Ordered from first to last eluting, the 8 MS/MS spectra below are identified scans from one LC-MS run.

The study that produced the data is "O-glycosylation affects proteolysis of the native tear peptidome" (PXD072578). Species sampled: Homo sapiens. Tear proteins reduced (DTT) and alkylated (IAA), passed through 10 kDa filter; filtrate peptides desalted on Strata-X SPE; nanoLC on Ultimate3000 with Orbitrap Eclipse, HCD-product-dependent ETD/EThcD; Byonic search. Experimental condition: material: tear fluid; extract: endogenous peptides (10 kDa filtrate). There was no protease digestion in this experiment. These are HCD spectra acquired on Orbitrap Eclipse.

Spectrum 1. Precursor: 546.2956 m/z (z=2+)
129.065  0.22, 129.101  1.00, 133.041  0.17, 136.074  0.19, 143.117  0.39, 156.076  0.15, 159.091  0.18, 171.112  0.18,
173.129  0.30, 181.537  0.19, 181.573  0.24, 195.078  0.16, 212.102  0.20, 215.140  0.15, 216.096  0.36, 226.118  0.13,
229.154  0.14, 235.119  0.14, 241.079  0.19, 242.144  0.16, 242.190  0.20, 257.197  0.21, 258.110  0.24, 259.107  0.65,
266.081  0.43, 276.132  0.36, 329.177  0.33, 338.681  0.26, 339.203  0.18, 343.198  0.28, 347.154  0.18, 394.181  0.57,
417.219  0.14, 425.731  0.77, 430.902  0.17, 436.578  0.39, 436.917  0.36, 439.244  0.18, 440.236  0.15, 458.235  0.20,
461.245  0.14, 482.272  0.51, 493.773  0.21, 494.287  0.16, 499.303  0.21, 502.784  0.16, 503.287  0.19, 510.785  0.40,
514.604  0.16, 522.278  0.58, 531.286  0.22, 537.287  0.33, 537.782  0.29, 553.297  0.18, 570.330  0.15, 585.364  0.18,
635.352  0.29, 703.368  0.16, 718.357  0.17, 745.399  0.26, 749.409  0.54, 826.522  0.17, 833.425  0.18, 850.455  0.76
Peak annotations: 266.08 = y2 +C[Carbamidomethyl]S; 394.18 = y3 +K; 522.28 = y4 +K; 635.35 = y5 +L; 749.41 = y6 +N; 850.46 = y7 +T; 425.73 = y7 2+; 482.27 = y8 2+ +I; 510.79 = y9 2+ +G; 129.07 = b2 +AG; 343.20 = b4 +IT; 570.33 = b6 +NL; 826.52 = b8 +KK; 493.77 = b9 2+ +C[Carbamidomethyl]; 833.43 = y7-NH3; 417.22 = y7-NH3 2+; 553.30 = b6-NH3; 537.29 = parent-H2O 2+; 537.78 = parent-NH3 2+
Peptide: AGITNLKKC[Carbamidomethyl]S (99%)
Monoisotopic mass: 1090.5805 Da

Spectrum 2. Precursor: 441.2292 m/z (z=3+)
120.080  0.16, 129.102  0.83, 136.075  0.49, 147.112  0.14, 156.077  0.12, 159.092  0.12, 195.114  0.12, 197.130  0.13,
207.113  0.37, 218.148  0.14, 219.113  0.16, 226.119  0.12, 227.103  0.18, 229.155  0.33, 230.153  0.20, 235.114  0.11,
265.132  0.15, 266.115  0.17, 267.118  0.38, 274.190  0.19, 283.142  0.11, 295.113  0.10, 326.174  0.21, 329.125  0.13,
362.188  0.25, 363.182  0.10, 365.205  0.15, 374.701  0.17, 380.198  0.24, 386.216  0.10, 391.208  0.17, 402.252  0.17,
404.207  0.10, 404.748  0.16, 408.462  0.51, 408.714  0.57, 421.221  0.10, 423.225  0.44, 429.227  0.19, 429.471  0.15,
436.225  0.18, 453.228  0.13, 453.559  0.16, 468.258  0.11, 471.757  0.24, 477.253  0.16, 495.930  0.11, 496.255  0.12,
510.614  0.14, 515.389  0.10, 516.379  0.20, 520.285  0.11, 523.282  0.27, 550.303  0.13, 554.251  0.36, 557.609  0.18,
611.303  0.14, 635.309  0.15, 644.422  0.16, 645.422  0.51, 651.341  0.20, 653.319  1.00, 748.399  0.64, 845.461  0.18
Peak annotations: 156.08 = y1 +H; 523.28 = y5; 651.34 = y6 +Q; 326.17 = y6 2+; 748.40 = y7 +P; 374.70 = y7 2+; 845.46 = y8 +P; 423.23 = y8 2+; 471.76 = y9 2+ +P; 520.29 = y10 2+ +P; 283.14 = b3 +QGP; 380.20 = b4 +P; 477.25 = b5 +P; 265.13 = b3-H2O; 266.12 = b3-NH3; 362.19 = b4-H2O
Peptide: QGPPPPPQGGRPH (99%)
Monoisotopic mass: 1320.6687 Da

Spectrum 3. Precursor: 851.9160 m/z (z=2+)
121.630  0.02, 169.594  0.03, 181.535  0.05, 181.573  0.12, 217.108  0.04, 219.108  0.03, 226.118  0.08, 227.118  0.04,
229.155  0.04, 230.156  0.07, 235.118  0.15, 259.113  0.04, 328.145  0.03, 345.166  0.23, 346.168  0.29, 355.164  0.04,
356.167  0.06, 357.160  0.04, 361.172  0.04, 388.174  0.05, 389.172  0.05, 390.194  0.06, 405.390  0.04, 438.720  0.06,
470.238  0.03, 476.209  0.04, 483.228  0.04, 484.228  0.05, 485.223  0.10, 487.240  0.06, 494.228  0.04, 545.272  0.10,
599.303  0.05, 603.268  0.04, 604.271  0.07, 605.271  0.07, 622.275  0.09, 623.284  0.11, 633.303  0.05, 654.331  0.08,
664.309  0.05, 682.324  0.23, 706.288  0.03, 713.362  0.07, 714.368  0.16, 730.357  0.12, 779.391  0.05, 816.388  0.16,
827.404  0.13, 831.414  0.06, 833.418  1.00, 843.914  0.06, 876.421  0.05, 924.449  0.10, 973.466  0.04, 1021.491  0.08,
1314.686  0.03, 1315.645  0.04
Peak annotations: 633.30 = y5; 730.36 = y6 +P; 827.40 = y7 +P; 924.45 = y8 +P; 1021.49 = y9 +P; 389.17 = b4; 545.27 = b5 +R; 682.32 = b6 +H; 779.39 = b7 +P; 390.19 = b7 2+; 876.42 = b8 +P; 438.72 = b8 2+; 487.24 = b9 2+ +P; 1314.69 = b12 +PPF; 664.31 = b6-H2O; 713.36 = b13-NH3 2+; 361.17 = a4; 654.33 = a6; 470.24 = int PPFQ
Peptide: GGHHRHPPPPPFQNQ (99%)
Monoisotopic mass: 1701.8237 Da

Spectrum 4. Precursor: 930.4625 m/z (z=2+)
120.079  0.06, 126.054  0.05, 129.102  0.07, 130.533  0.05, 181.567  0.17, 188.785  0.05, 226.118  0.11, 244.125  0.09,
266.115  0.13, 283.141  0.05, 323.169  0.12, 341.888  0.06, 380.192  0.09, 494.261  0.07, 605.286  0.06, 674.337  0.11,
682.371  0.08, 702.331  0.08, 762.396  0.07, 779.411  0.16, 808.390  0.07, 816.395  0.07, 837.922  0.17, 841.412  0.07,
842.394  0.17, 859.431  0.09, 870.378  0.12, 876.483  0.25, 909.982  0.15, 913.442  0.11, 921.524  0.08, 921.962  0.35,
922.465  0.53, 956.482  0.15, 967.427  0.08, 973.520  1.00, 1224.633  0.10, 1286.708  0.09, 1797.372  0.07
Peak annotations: 244.13 = y2 +PQ; 682.37 = y6; 779.41 = y7 +P; 876.48 = y8 +P; 973.52 = y9 +P; 1224.63 = y12 +GGH; 837.92 = y16 2+; 283.14 = b3 +QGP; 380.19 = b4 +P; 702.33 = b14 2+; 226.12 = y2-H2O; 762.40 = y7-NH3; 859.43 = y8-NH3; 956.48 = y9-NH3; 266.12 = b3-NH3; 870.38 = b9-NH3; 967.43 = b10-NH3; 921.96 = parent-NH3 2+; 323.17 = int PPQ; 922.47 = parent-NH3 2+ 13C
Peptide: QGPPQQGGHPPPPQGRPQ (99%)
Monoisotopic mass: 1858.9187 Da

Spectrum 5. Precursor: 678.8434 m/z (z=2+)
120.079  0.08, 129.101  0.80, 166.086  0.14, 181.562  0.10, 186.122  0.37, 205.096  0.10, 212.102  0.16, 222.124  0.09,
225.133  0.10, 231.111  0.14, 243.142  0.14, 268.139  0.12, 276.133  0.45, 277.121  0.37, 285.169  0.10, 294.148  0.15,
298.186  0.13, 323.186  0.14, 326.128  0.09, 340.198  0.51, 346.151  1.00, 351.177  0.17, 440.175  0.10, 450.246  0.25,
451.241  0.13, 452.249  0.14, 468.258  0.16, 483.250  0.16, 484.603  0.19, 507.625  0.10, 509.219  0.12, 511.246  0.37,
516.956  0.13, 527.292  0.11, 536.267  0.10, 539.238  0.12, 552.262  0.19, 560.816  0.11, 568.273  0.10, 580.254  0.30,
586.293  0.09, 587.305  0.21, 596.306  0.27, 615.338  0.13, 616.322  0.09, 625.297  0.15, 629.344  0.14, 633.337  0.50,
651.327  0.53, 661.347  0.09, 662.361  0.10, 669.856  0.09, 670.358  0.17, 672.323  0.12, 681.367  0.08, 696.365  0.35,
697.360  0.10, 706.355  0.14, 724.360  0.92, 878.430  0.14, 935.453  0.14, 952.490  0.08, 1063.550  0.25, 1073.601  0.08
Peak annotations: 166.09 = y1 +F; 294.15 = y2 +Q; 633.34 = y6; 586.29 = y12 2+; 186.12 = b2 +GK; 243.14 = b3 +G; 511.25 = b5 +MH; 568.27 = b6 +G; 625.30 = b7 +G; 724.36 = b8 +V; 878.43 = b10 +PG; 935.45 = b11 +G; 1063.55 = b12 +K; 596.31 = b13 2+ +Q; 276.13 = y2-H2O; 277.12 = y2-NH3; 225.13 = b3-H2O; 706.36 = b8-H2O; 587.31 = b13-H2O 2+; 483.25 = a5; 696.37 = a8; 212.10 = int PGG; 326.13 = int GMH; 340.20 = int PGGK; 351.18 = int HGGV; 468.26 = int PGGKQ; 120.08 = F immonium
Peptide: GKGMHGGVPGGKQF (99%)
Monoisotopic mass: 1355.6768 Da

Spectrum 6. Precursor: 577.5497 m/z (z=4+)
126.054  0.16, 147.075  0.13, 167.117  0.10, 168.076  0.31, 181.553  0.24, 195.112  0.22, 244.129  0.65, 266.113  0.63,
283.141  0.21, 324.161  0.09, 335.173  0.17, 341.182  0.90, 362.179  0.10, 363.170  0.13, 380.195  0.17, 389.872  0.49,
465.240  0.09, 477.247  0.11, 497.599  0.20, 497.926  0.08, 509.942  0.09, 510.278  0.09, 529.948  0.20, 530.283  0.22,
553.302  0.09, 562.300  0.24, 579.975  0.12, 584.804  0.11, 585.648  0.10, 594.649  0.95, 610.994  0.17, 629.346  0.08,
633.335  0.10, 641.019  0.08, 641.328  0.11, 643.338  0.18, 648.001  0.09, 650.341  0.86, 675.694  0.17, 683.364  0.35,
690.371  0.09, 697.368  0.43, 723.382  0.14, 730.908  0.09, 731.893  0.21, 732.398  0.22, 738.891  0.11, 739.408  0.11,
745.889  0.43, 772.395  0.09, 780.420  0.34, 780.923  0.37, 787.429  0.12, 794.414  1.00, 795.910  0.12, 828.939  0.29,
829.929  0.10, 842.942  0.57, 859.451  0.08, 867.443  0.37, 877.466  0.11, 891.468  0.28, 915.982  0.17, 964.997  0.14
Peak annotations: 147.08 = y1 +Q; 244.13 = y2 +P; 341.18 = y3 +P; 867.44 = y16 2+; 915.98 = y17 2+ +P; 610.99 = y17 3+; 643.34 = y18 3+ +P; 675.69 = y19 3+ +P; 283.14 = b3 +QGP; 380.20 = b4 +P; 477.25 = b5 +P; 891.47 = b17 2+; 594.65 = b17 3+; 324.16 = y3-NH3; 168.08 = b2-H2O; 266.11 = b3-NH3; 362.18 = b4-H2O; 363.17 = b4-NH3
Peptide: QGPPPPPQGGRPHRPPQGQPPQ (90%)
Monoisotopic mass: 2306.1781 Da

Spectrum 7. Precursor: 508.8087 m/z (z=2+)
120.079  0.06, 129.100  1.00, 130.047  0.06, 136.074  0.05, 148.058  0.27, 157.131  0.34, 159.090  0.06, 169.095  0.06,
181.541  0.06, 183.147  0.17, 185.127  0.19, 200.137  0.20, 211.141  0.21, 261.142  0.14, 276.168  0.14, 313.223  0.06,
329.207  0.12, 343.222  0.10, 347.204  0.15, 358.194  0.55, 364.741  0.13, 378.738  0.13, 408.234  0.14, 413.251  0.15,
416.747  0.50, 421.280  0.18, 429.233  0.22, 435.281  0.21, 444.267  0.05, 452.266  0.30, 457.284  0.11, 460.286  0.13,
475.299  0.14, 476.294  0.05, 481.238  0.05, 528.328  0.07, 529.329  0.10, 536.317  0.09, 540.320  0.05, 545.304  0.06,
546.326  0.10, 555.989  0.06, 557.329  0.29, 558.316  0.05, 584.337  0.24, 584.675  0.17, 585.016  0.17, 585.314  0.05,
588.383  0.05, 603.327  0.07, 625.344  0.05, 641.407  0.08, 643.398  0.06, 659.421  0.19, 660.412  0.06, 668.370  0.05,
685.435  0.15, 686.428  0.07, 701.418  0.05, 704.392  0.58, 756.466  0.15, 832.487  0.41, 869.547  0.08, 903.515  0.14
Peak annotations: 148.06 = y1 +E; 261.14 = y2 +L; 358.19 = y3 +P; 429.23 = y4 +A; 557.33 = y5 +K; 704.39 = y6 +F; 832.49 = y7 +K; 416.75 = y7 2+; 903.52 = y8 +A; 452.27 = y8 2+; 185.13 = b2 +LA; 313.22 = b3 +K; 460.29 = b4 +F; 588.38 = b5 +K; 659.42 = b6 +A; 756.47 = b7 +P; 378.74 = b7 2+; 869.55 = b8 +L; 435.28 = b8 2+; 130.05 = y1-H2O; 408.23 = y7-NH3 2+; 641.41 = b6-H2O; 157.13 = a2; 169.10 = int AP; 183.15 = int PL-CO; 200.14 = int AK; 211.14 = int PL; 276.17 = int KF; 347.20 = int AKF; 475.30 = int AKFK; 120.08 = F immonium
Peptide: LAKFKAPLE (99%)
Monoisotopic mass: 1015.6066 Da

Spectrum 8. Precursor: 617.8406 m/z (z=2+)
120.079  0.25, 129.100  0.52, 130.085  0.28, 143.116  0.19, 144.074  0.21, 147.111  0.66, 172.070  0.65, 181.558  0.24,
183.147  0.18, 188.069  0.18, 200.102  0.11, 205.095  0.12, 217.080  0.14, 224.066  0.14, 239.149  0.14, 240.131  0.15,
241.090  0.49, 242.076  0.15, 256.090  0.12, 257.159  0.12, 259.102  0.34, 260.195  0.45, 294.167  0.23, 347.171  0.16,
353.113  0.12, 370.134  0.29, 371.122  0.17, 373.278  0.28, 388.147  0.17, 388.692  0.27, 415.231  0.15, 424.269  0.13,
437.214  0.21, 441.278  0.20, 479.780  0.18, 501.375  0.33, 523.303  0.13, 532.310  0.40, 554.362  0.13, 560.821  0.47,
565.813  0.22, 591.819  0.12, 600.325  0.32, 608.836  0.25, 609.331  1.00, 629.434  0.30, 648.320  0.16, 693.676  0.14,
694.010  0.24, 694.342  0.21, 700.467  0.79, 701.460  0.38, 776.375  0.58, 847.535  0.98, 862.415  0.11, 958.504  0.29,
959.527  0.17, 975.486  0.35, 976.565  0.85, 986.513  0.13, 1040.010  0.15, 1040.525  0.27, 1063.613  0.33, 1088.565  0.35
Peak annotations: 147.11 = y1 +K; 260.20 = y2 +L; 373.28 = y3 +L; 501.38 = y4 +K; 629.43 = y5 +Q; 700.47 = y6 +A; 847.54 = y7 +F; 424.27 = y7 2+; 976.57 = y8 +E; 1063.61 = y9 +S; 532.31 = y9 2+; 560.82 = y10 2+ +G; 172.07 = b2 +NG; 259.10 = b3 +S; 388.15 = b4 +E; 862.42 = b8; 975.49 = b9 +L; 1088.57 = b10 +L; 129.10 = y1-H2O; 130.09 = y1-NH3; 479.78 = y8-H2O 2+; 523.30 = y9-H2O 2+; 241.09 = b3-H2O; 242.08 = b3-NH3; 370.13 = b4-H2O; 371.12 = b4-NH3; 144.07 = a2; 608.84 = parent-H2O 2+; 609.33 = parent-NH3 2+; 200.10 = int AQ; 217.08 = int SE; 257.16 = int QK; 347.17 = int FAQ; 441.28 = int AQKL; 120.08 = F immonium
Peptide: NGSEFAQKLLK (99%)
Monoisotopic mass: 1233.6717 Da